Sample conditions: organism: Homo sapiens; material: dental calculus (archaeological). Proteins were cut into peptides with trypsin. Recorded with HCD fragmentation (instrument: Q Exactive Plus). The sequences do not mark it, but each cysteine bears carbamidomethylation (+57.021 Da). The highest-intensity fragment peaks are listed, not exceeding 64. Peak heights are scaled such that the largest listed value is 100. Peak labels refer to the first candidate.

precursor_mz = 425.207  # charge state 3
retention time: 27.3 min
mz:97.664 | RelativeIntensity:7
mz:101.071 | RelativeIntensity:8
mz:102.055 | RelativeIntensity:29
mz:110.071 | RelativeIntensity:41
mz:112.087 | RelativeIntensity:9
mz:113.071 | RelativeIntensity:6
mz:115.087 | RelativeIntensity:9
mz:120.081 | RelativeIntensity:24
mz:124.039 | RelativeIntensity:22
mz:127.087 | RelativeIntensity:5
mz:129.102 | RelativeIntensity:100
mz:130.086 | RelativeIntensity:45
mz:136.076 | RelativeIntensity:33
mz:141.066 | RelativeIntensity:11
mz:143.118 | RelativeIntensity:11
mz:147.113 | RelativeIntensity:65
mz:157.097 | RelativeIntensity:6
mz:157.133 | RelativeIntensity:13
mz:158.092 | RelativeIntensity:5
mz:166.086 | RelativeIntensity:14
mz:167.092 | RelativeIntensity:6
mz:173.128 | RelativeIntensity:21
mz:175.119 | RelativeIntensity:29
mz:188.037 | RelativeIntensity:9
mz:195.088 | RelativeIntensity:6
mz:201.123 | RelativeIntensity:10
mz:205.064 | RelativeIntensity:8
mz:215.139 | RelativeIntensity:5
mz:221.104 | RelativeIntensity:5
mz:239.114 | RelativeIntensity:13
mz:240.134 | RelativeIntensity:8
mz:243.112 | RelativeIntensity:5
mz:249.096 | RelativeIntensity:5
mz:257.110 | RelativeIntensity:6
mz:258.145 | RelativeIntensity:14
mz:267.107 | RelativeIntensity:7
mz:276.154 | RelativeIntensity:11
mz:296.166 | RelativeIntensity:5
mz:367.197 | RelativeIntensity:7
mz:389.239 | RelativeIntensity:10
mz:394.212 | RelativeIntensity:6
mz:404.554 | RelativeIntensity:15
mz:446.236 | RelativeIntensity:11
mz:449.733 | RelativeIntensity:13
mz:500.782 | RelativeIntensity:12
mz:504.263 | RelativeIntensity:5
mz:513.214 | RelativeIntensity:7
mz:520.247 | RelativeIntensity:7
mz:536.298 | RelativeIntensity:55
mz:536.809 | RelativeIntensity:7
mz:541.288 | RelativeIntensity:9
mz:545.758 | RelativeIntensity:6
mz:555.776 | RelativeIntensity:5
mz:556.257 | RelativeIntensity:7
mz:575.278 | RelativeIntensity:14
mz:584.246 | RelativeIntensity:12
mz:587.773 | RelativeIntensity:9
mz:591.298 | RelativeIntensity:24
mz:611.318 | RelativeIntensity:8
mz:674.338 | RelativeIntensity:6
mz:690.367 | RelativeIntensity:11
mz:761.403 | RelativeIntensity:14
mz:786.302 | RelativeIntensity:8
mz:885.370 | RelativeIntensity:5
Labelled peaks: 147.113 is y1 +K | 276.154 is y2 +E | 389.239 is y3 +L | 504.263 is y4 +D | 591.298 is y5 +S | 690.367 is y6 +V | 761.403 is y7 +A | 449.733 is y8(2+) +H | 587.773 is y10(2+) +M[Oxidation]E | 513.214 is b4 | 257.110 is b4(2+) | 584.246 is b5 +A | 885.370 is b8 +VSD | 129.102 is y1-H2O | 130.086 is y1-NH3 | 258.145 is y2-H2O | 555.776 is y10-CH4SO(2+) | 520.247 is b5-CH4SO | 556.257 is a5 | 102.055 is immonium E | 110.071 is immonium H
Ranked matches:
- VM[Oxidation]EHAVSDLEK	99%
Theoretical neutral mass: 1272.6020 Da | Matched intensity: 48% | Backbone bonds with an ion: 9 of 10 | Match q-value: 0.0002